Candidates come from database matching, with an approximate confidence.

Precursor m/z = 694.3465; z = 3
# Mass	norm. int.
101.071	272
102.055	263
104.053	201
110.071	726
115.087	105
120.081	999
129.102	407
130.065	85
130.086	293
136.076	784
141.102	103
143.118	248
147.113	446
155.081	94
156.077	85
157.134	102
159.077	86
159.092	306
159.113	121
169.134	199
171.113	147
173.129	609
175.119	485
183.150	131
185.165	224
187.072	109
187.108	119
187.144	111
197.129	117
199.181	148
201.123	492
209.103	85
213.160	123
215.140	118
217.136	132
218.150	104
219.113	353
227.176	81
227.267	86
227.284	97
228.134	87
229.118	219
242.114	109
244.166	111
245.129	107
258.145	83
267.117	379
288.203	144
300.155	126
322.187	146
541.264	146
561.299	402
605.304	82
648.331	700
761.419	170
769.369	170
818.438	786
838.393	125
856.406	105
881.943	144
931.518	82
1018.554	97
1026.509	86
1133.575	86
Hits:
1. YMPGSLGELDSLGLSGSEIR (high)
Calculated mass: 2080.0147 Da
Mass error: +1.4 ppm
Intensity explained: 35%
Backbone bonds with an ion: 9 of 19
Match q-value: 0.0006
Neutral mass: 2080.018 Da
Stretches of unproven order: Y1-L9, G16-E18
Labelled peaks:
Imm-E: 102.06
Imm-M: 104.05
Imm-Y: 136.08
y1: 175.12
int PGS: 242.11
int GSL: 258.15
a2: 267.12
y2: 288.20
int LGE: 300.16
int PGSLGE: 541.26
y5: 561.30
y6: 648.33
y7: 761.42
y8: 818.44
y9: 931.52
y10: 1018.55
y11: 1133.58

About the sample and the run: Peptides were produced with trypsin as the protease. Fragment ions were generated by HCD.